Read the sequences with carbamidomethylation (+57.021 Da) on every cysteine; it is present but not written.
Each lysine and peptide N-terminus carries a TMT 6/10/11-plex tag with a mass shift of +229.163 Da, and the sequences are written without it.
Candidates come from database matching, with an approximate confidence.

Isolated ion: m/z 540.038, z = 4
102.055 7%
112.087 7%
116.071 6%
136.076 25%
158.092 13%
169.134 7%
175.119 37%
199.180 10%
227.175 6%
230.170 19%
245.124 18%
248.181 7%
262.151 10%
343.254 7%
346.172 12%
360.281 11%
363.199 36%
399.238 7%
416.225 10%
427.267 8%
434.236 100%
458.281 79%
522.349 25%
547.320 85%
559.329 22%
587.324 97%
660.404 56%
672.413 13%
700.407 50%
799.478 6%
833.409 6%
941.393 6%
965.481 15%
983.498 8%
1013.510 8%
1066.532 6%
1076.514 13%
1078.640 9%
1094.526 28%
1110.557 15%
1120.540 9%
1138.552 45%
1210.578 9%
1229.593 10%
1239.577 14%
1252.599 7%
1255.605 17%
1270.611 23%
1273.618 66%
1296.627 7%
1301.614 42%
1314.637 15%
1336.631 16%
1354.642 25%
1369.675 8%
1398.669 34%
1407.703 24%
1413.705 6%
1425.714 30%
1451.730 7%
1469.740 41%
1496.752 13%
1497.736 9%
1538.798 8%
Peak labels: y1 = 175.119, y2 = 262.151, y3 = 363.199, y4 = 434.236, y5 = 547.320, y6 = 660.404, b1 = 343.254, b2 = 458.281, b3 = 587.324, b4 = 700.407, b5 = 799.478, b8 = 1138.552, b9 = 1301.614, b10 = 1398.669, b11 = 1497.736, y1-NH3 = 158.092, y2-NH3 = 245.124, y3-NH3 = 346.172, y4-H2O = 416.225, b8-H2O = 1120.540, a3 = 559.329, a4 = 672.413, a8 = 1110.557, a9 = 1273.618, a11 = 1469.740, int. LL-CO = 199.180, int. LL = 227.175, imm. E = 102.055, imm. R-NH3 = 112.087, imm. Y = 136.076, cleaved tag = 230.170
Best match: LDELVATEYPVLLATSR plus a calcium ion in place of two protons (+37.947 Da), site not determined
Probability: 90%

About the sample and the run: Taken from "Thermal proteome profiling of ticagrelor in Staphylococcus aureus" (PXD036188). The sample under study is from Staphylococcus aureus. Experimental condition: tmt mix: ticagrelor doses and temperatures (2D thermal proteome profiling). The digestion used trypsin. The peptides were measured on Q Exactive.